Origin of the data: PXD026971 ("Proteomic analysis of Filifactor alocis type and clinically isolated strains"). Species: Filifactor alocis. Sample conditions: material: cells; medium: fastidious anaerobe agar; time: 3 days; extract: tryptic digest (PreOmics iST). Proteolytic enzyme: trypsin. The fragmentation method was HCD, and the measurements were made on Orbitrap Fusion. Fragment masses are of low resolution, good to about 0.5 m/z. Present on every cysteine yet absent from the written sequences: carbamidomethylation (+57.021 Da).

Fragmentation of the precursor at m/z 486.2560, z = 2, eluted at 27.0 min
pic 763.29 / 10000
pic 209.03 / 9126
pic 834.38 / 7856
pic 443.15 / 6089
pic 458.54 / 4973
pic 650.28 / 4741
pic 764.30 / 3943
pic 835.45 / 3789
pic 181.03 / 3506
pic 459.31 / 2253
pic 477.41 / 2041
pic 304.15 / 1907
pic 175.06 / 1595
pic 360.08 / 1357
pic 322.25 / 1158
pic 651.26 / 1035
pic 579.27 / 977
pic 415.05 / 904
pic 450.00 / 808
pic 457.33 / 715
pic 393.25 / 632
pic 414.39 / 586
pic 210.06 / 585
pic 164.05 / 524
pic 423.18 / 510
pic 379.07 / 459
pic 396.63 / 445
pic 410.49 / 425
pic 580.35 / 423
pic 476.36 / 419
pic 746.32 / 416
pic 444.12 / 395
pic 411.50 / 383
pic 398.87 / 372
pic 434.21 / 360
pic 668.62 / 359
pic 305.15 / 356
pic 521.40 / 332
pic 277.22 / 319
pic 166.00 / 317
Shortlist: {"HAIAQFER": "99%"}
Formula: C43H66N14O12
Monoisotopic mass: 970.4985 Da
Mass error: -1.0 ppm
Protein's organism: Filifactor alocis
Residues whose order the peaks leave open: Q5-E7
Interpreted peaks:
175.06 y1+
579.27 y4+
650.28 y5+
763.29 y6+
834.38 y7+
209.03 b2+
322.25 b3+
393.25 b4+
434.21 y3-NH3+
746.32 y6-NH3+
181.03 a2+
304.15 y2+ or b3-H2O+
477.41 precursor-H2O++
580.35 y4+ 13C
764.30 y6+ 13C
835.45 y7+ 13C